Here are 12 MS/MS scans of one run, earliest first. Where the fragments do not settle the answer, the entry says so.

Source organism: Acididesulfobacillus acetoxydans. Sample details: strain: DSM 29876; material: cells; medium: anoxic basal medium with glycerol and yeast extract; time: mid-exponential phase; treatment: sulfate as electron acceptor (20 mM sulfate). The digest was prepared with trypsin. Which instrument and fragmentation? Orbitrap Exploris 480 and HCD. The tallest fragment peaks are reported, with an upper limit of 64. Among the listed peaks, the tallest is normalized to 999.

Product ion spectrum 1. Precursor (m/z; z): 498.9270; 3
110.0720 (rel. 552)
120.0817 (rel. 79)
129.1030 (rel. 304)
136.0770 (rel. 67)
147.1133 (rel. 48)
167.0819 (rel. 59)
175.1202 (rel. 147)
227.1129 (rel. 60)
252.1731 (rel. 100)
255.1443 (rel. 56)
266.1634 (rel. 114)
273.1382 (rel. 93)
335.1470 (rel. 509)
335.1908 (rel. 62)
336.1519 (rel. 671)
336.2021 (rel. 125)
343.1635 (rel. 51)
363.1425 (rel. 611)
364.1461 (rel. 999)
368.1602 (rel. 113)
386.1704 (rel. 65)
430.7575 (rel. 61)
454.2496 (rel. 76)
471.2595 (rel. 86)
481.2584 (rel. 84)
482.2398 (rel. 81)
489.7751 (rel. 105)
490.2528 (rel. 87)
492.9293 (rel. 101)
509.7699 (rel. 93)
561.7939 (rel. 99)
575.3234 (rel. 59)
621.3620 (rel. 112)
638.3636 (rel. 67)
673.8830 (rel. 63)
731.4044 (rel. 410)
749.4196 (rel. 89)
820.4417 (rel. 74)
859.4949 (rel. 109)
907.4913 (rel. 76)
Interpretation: QMLSQSAQSAKSTK
Match confidence: 99%
Ion assignments: y1 +K at 147.1133; y3 +ST at 335.1908; y6 +SAK at 621.3620; y7 +Q at 749.4196; y9 +SA at 907.4913; y9++ at 454.2496; y11++ +SQ at 561.7939; y1-H2O at 129.1030; y7-H2O at 731.4044; y10-NH3++ at 509.7699; prec-H2O+++ at 492.9293

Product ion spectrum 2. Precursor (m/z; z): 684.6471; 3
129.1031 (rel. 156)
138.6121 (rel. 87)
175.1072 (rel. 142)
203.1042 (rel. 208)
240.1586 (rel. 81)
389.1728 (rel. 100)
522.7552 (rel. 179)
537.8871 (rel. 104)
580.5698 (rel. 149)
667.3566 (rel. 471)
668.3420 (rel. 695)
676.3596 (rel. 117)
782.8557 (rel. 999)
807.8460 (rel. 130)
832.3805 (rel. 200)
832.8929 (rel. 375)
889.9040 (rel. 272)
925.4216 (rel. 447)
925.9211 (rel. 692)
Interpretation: TTADVGANYDSHREQTMR
Match confidence: 90%
Ion assignments: y8++ at 522.7552; y13++ at 782.8557; y15++ +DV at 889.9040; y16++ +A at 925.4216; b2 +TT at 203.1042; b4 +AD at 389.1728; a2 at 175.1072; y16++ iso1 at 925.9211

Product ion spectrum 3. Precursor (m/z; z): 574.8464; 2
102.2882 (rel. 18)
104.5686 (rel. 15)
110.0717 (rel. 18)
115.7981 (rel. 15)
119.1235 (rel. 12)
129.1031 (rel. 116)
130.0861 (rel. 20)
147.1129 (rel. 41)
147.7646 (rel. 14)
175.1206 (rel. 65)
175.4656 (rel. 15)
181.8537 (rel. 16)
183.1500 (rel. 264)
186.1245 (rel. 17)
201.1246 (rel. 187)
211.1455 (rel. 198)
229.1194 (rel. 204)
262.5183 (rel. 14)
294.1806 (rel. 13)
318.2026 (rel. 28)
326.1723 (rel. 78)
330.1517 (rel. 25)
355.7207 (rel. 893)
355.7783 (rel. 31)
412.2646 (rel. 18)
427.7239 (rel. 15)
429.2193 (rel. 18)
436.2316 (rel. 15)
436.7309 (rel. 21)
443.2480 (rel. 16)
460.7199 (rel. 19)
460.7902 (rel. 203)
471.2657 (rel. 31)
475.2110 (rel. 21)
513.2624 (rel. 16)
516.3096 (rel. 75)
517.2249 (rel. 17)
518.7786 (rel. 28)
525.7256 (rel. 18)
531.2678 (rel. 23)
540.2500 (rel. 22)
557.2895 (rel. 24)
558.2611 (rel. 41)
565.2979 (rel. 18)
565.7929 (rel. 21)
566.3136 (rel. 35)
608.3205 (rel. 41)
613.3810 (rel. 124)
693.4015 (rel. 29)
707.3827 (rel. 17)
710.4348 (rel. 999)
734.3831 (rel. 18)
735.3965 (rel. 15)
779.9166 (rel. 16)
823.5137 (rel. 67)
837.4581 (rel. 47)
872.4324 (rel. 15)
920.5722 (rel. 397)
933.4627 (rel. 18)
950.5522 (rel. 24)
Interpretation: VEPLPPVRGKG
Match confidence: 90%
Ion assignments: y6 at 613.3810; y7 +P at 710.4348; y7++ at 355.7207; y8 +L at 823.5137; y8++ at 412.2646; y9 +P at 920.5722; y9++ at 460.7902; b2 +VE at 229.1194; b3 +P at 326.1723; y2-H2O at 186.1245; y7-NH3 at 693.4015; y10-H2O++ at 516.3096; a2 at 201.1246; PL-CO internal at 183.1500; PL internal at 211.1455; PPV internal at 294.1806

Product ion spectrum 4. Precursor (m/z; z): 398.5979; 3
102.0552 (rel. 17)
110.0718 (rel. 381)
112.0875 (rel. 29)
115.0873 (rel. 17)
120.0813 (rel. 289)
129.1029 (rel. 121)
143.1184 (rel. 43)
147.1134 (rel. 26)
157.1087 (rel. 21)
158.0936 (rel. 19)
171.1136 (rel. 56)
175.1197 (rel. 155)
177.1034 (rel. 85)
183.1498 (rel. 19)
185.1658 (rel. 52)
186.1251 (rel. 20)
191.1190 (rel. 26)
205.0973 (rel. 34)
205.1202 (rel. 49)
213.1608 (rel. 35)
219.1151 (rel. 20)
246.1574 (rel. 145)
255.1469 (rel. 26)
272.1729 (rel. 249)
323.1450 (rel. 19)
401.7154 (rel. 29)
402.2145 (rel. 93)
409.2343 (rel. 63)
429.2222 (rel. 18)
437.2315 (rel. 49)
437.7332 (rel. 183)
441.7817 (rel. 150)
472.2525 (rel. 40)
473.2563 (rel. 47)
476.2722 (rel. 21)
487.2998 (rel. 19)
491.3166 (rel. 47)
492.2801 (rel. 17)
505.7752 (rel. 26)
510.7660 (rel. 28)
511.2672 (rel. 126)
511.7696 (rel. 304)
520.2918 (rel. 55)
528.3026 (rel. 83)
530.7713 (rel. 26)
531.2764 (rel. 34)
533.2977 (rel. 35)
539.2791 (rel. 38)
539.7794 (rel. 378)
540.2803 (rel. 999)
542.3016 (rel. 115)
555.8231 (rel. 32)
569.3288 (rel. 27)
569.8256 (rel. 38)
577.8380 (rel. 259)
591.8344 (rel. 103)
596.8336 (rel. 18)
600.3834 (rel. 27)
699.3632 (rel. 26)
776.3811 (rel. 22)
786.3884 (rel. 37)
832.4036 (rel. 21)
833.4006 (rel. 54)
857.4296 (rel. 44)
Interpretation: LVVPGKLSPKR
Match confidence: 85%
Close rivals: something unlisted, 15%
Ion assignments: y1 +R at 175.1197; y4 +SPK at 487.2998; y5 +L at 600.3834; y8++ +PGK at 441.7817; y9++ +V at 491.3166; b2 +LV at 213.1608; y1-H2O at 157.1087; y1-NH3 at 158.0936; a2 at 185.1658; R-NH3 immonium at 112.0875

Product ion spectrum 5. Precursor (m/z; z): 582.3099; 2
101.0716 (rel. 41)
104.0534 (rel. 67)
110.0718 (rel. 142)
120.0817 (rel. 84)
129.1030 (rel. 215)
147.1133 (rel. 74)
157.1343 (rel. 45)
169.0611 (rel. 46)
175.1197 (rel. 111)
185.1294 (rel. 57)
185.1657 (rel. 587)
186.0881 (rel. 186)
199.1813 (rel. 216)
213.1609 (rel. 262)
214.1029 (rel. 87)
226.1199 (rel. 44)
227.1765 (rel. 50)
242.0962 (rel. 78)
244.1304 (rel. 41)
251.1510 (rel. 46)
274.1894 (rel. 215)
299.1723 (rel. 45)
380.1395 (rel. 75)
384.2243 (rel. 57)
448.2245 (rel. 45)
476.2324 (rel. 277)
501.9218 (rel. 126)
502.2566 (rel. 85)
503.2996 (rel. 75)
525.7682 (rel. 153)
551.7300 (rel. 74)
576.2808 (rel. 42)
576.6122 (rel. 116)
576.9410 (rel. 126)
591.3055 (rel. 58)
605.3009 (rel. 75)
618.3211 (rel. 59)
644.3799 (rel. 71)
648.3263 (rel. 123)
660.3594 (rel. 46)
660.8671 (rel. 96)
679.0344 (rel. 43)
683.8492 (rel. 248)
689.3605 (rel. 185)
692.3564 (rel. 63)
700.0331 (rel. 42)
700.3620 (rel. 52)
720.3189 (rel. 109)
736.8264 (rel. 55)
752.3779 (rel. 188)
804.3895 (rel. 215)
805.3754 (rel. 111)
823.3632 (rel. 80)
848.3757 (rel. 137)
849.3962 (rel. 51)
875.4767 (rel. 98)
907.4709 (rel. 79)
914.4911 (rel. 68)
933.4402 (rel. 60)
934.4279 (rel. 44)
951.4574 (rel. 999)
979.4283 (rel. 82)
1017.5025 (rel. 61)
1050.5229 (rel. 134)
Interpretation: IVFDADRAEK
Match confidence: 99%
Ion assignments: y1 +K at 147.1133; y4 +RAE at 503.2996; y5 +D at 618.3211; y6 +A at 689.3605; y7 +D at 804.3895; y8 +F at 951.4574; y8++ at 476.2324; y9 +V at 1050.5229; y9++ at 525.7682; b2 +IV at 213.1609; b9 at 1017.5025; y1-H2O at 129.1030; y8-H2O at 933.4402; y8-NH3 at 934.4279; a2 at 185.1657; F immonium at 120.0817

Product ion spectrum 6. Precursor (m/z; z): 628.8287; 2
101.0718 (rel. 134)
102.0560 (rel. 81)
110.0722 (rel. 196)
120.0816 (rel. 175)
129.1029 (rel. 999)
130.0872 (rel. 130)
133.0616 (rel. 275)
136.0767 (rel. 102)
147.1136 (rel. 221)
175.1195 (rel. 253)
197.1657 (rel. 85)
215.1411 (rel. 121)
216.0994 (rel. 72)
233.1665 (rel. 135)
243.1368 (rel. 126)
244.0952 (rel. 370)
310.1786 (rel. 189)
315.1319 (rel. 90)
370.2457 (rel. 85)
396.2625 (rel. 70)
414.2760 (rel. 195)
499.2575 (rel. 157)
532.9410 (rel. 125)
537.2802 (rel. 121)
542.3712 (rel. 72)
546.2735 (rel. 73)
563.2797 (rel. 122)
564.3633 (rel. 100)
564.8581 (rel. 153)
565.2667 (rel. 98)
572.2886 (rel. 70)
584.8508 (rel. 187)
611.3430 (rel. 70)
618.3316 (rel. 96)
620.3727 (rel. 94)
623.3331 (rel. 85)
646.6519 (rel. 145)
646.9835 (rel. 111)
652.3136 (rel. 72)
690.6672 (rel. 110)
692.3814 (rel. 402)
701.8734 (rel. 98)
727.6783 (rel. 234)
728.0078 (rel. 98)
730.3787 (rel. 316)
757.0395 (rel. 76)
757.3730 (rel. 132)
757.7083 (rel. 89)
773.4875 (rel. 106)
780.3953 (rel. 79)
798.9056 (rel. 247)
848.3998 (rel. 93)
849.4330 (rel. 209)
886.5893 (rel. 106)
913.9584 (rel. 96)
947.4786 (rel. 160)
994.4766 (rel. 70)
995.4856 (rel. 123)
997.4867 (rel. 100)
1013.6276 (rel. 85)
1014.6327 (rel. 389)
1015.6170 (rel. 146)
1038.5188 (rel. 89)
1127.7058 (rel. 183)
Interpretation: LEQGHPWVYK
Match confidence: 99%
Ion assignments: y1 +K at 147.1136; y2 +Y at 310.1786; y5 +PWV at 692.3814; y9++ at 572.2886; b2 +LE at 243.1368; b5 +QGH at 565.2667; b7 +PW at 848.3998; b8 +V at 947.4786; y1-H2O at 129.1029; y1-NH3 at 130.0872; y8-NH3 at 997.4867; y8-NH3++ at 499.2575; y9-H2O++ at 563.2797; a2 at 215.1411; a5 at 537.2802; EQG internal at 315.1319; PWVY internal at 546.2735; Q immonium at 101.0718; E immonium at 102.0560; H immonium at 110.0722; Y immonium at 136.0767
Likely co-fragmented peptide: KLGALMVKPGLK, charge 2, m/z 627.91; its peaks: b4 at 370.2457; y4 at 414.2760; y5 at 542.3712; y10 at 1013.6276

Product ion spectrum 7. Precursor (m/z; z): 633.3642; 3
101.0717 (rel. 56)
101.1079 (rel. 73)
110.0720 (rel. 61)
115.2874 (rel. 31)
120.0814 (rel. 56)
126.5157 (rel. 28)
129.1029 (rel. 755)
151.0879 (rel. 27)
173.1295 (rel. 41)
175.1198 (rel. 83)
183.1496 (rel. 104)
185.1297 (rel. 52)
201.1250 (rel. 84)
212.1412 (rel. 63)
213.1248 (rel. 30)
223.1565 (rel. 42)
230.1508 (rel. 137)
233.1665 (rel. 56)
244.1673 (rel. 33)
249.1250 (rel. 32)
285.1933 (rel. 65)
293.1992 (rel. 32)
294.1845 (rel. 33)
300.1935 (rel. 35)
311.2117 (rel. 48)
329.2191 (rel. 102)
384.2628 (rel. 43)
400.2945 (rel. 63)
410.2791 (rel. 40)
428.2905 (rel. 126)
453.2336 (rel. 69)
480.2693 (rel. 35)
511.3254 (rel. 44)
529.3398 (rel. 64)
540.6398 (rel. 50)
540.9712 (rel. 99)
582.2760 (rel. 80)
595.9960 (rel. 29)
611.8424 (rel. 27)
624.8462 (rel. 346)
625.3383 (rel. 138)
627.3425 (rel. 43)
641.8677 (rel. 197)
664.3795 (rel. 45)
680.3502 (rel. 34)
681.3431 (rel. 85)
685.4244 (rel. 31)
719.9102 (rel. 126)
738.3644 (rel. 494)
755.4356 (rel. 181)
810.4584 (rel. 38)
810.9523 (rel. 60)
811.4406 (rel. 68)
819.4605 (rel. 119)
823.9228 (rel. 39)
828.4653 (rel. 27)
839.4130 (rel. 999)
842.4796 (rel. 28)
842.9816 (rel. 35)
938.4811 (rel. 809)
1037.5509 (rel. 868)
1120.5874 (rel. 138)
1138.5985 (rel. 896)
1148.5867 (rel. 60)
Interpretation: LFQAGVPKVEIERAANR
Match confidence: 90%
Ion assignments: y1 +R at 175.1198; y11++ at 641.8677; y13++ +GV at 719.9102; y14++ +A at 755.4356; y15++ +Q at 819.4605; y15-H2O++ at 810.4584; y15-NH3++ at 810.9523; a2 at 233.1665; Q immonium at 101.0717; K immonium at 101.1079; F immonium at 120.0814
Likely co-fragmented peptide: KTVVTGVEMFR, charge 2, m/z 633.85; its peaks: b2 at 230.1508; b3 at 329.2191; b4 at 428.2905; b5 at 529.3398; y4 at 582.2760; y5 at 681.3431; b7 at 685.4244; y6 at 738.3644; y7 at 839.4130; y8 at 938.4811; y9 at 1037.5509; y10 at 1138.5985

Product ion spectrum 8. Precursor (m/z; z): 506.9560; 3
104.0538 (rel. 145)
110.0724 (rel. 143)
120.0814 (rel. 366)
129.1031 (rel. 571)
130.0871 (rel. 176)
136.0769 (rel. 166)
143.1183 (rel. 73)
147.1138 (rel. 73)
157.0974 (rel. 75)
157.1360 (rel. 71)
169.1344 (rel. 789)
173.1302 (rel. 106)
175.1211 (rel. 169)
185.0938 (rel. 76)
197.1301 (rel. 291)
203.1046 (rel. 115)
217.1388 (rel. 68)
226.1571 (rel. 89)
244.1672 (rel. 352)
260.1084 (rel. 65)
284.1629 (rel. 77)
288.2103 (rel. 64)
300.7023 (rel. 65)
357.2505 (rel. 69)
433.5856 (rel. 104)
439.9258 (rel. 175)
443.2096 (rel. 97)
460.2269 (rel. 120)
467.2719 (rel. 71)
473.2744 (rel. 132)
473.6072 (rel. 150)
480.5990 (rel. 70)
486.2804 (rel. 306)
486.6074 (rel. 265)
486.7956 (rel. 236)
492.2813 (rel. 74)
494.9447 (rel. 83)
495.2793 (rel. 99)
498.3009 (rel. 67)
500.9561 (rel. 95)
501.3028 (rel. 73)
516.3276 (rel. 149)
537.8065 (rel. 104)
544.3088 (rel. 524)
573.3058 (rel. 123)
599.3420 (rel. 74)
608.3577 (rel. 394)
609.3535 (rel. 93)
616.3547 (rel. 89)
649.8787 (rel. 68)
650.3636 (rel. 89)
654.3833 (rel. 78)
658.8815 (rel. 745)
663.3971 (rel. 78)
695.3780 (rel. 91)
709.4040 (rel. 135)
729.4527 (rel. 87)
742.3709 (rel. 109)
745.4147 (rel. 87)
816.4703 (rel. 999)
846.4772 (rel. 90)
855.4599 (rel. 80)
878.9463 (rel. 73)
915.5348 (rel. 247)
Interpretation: TTTKDMVAAVLGRR
Match confidence: 99%
Ion assignments: y1 +R at 175.1211; y5++ at 300.7023; y9++ at 486.7956; y10++ +D at 544.3088; y11++ +K at 608.3577; y12++ +T at 658.8815; y13++ +T at 709.4040; y13+++ at 473.2744; b2 +TT at 203.1046; y12-H2O++ at 649.8787; y12-NH3++ at 650.3636; b2-H2O at 185.0938; prec-H2O+++ at 500.9561; M immonium at 104.0538; y13+++ iso1 at 473.6072

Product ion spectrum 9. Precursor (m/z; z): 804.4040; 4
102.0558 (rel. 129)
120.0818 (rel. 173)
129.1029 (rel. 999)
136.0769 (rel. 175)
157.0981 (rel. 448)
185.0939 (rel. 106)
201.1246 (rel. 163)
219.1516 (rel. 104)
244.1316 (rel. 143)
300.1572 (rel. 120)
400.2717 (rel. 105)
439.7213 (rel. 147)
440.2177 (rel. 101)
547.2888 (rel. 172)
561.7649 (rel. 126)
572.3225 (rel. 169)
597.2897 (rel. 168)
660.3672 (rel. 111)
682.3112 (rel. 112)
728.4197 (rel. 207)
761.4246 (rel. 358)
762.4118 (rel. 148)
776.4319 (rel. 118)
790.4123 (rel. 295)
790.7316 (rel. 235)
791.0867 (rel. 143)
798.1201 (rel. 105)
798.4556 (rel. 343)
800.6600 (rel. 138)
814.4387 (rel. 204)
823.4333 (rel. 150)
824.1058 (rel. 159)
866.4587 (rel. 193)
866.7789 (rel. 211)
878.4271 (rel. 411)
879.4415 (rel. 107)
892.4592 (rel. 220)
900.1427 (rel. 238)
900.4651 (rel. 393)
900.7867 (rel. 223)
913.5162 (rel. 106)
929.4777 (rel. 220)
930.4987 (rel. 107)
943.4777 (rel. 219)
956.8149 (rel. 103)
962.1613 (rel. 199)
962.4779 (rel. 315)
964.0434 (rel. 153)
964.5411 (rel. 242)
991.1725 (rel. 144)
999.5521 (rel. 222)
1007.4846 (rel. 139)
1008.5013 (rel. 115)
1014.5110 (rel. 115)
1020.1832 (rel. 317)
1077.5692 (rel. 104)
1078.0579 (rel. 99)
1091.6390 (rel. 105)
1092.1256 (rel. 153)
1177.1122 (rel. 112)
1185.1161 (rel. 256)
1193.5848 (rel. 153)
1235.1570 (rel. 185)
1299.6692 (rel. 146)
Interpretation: GVSSGETEVSEQELRVIDQELGSNVGDRKP
Match confidence: 90%
Ion assignments: y3 +RKP at 400.2717; y5 +GD at 572.3225; y9 at 929.4777; y12 +QEL at 1299.6692; y21++ at 1185.1161; y21+++ at 790.4123; y22+++ +V at 823.4333; y23+++ +E at 866.4587; y24+++ +T at 900.1427; y26+++ +GE at 962.1613; y27+++ +S at 991.1725; y28+++ +S at 1020.1832; b2 +GV at 157.0981; b3 +S at 244.1316; b17-NH3++ at 892.4592; a2 at 129.1029; ELG internal at 300.1572; E immonium at 102.0558

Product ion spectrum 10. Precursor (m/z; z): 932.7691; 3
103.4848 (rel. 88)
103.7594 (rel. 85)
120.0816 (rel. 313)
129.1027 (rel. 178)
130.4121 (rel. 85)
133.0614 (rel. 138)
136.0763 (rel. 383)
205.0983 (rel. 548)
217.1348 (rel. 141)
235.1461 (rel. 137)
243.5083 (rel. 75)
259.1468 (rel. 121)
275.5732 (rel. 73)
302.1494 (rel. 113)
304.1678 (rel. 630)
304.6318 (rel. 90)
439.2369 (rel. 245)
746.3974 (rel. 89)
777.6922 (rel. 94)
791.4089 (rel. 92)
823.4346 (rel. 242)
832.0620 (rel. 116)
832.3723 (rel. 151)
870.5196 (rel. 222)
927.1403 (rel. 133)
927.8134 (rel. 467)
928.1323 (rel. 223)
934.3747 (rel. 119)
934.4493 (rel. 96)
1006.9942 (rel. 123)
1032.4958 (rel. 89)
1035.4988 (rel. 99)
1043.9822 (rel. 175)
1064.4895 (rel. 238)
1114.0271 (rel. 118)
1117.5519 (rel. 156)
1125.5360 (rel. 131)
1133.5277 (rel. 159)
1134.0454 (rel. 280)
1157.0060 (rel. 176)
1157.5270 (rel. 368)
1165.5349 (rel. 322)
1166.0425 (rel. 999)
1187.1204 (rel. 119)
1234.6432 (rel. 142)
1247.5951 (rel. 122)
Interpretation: FGVYPFGAEM(ox)VDRSNYKQIMGADAN
Match confidence: 30%
Close rivals: FGVYPFGAEMVDRSNYKQIM(ox)GADAN, 30%; something unlisted, 40%
Ion assignments under the best match: y1 +N at 133.0614; y21++ at 1165.5349; b2 +FG at 205.0983; b3 +V at 304.1678; y21-CH4SO++ at 1133.5277; y21-NH3++ at 1157.0060; PFG internal at 302.1494; F immonium at 120.0816; Y immonium at 136.0763

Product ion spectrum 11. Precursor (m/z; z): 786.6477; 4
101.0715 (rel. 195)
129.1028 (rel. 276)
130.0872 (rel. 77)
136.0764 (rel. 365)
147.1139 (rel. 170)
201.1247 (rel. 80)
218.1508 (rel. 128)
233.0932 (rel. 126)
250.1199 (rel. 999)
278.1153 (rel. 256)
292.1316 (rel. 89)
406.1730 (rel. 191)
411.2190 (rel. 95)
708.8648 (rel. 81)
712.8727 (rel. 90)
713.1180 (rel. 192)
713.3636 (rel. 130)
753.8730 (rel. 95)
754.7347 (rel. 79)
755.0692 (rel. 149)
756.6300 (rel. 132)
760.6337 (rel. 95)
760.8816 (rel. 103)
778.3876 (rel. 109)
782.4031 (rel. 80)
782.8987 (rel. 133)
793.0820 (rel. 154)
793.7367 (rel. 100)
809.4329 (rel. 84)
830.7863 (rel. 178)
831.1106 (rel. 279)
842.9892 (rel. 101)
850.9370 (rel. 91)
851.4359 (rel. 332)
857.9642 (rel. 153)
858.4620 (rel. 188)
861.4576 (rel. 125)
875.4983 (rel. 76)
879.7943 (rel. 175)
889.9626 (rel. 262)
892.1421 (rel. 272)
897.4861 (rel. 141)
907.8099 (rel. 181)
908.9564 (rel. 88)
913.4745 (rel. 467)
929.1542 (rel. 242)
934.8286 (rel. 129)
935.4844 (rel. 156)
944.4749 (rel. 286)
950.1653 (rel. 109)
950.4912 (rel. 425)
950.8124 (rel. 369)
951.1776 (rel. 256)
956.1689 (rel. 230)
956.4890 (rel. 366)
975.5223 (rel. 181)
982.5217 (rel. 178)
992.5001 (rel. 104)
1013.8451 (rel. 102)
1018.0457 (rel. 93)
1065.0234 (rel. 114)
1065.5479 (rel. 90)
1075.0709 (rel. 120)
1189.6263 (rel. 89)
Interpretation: NYQTM(ox)LDLNAGKGPVYM(ox)RTEEAIANLAK
Match confidence: 90%
Ion assignments: y1 +K at 147.1139; y2 +A at 218.1508; y15++ at 861.4576; y16++ +G at 889.9626; y18++ +GK at 982.5217; y19++ +A at 1018.0457; y20++ +N at 1075.0709; y21+++ +L at 754.7347; y22+++ +D at 793.0820; y23+++ +L at 830.7863; y24+++ +M(ox) at 879.7943; y25+++ +T at 913.4745; y26+++ +Q at 956.1689; b2 +NY at 278.1153; b3 +Q at 406.1730; y1-H2O at 129.1028; y1-NH3 at 130.0872; y2-NH3 at 201.1247; y16-CH4SO++ at 857.9642; a2 at 250.1199; prec-NH3++++ at 782.4031; Q immonium at 101.0715; Y immonium at 136.0764; y21+++ iso1 at 755.0692; y16-CH4SO++ iso1 at 858.4620

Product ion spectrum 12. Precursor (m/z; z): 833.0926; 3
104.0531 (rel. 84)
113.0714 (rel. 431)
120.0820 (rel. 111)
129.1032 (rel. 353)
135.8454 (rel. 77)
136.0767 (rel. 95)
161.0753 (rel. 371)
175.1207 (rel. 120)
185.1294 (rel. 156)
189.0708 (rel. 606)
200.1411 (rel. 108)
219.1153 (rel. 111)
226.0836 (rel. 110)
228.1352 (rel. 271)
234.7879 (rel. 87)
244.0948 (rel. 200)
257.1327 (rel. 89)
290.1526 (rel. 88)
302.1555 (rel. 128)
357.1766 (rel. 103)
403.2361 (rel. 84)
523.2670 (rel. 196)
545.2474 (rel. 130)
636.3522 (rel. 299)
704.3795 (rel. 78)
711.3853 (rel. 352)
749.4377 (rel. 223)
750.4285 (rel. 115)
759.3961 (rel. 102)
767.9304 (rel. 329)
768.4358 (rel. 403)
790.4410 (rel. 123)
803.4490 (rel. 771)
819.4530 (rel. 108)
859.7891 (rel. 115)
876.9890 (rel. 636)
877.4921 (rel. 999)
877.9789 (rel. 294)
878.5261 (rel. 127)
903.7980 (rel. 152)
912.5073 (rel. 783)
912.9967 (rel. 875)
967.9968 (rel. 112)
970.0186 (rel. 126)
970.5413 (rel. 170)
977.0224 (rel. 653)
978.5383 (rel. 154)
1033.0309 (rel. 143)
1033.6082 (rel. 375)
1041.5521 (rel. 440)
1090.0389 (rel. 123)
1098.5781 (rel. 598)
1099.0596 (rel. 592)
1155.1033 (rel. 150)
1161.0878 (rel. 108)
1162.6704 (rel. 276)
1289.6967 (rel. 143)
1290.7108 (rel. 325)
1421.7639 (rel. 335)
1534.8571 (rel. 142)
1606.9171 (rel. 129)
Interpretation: GMLNEEAFALMQEGVKILNFSR
Match confidence: 99%
Ion assignments: y1 +R at 175.1207; y4 +NFS at 523.2670; y5 +L at 636.3522; y6 +I at 749.4377; y9 +GVK at 1033.6082; y10 +E at 1162.6704; y11 +Q at 1290.7108; y12 +M at 1421.7639; y12++ at 711.3853; y13 +L at 1534.8571; y13++ at 767.9304; y14++ +A at 803.4490; y15++ +F at 876.9890; y16++ +A at 912.5073; y17++ +E at 977.0224; y18++ +E at 1041.5521; y19++ +N at 1098.5781; y20++ +L at 1155.1033; b2 +GM at 189.0708; b3 +L at 302.1555; b5 +NE at 545.2474; y18-NH3++ at 1033.0309; y19-NH3++ at 1090.0389; a2 at 161.0753; AL internal at 185.1294; LN-CO internal at 200.1411; AF internal at 219.1153; NE-H2O internal at 226.0836; LN internal at 228.1352; NE internal at 244.0948; AFA internal at 290.1526; AFAL internal at 403.2361; M immonium at 104.0531; F immonium at 120.0820; y13++ iso1 at 768.4358; y15++ iso1 at 877.4921